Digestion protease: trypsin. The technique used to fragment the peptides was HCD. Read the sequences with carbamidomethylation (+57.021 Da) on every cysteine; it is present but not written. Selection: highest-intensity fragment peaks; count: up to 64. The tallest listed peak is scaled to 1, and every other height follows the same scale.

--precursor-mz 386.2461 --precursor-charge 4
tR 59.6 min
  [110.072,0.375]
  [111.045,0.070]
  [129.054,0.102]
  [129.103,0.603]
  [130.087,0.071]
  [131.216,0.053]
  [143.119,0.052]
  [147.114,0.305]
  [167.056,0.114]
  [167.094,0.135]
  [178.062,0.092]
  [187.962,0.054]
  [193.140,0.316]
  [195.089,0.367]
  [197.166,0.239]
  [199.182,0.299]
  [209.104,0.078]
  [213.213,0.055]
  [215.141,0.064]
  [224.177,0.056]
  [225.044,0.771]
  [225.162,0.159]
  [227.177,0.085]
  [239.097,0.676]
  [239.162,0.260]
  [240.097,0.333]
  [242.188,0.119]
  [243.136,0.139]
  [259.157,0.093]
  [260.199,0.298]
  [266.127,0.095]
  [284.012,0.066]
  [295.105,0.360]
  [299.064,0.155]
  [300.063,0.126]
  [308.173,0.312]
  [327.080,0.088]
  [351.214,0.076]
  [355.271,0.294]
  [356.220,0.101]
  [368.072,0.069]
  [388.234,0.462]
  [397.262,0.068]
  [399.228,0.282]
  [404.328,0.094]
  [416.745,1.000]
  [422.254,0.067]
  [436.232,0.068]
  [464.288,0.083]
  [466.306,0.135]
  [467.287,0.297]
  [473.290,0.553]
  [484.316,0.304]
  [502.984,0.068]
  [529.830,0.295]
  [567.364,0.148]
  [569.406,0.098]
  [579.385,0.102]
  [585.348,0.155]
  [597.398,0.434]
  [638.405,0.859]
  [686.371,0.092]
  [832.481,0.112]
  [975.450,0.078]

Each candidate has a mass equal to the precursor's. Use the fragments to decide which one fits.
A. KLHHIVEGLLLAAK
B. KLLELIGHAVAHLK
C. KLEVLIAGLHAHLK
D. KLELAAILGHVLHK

Answer: B, KLLELIGHAVAHLK. The b and y ion matches total 2 for A, 15 for B, 6 for C and 5 for D.

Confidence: near certain, 99%
Peak identities: imm H 110.072, y1-H2O 129.103, y1-NH3 130.087, y1 147.114, int. GH-CO 167.094, int. GH 195.089, int. LL-CO 199.182, int. HA 209.104, int. LE-CO 215.141, b2-H2O 224.177, b2-NH3 225.162, int. LL 227.177, b2 242.188, int. LE 243.136, y7³⁺ 259.157, y2 260.199, int. GHA 266.127, int. IGH 308.173, b3 355.271, int. LLE 356.220, y7²⁺ 388.234, y3 397.262, y8²⁺ 416.745, b4-H2O 466.306, b4-NH3 467.287, y9²⁺ 473.290, b4 484.316, y10²⁺ 529.830, y5 567.364, a5 569.406, b5-H2O 579.385, y11-H2O²⁺ 585.348, b5 597.398, y6 638.405, y8 832.481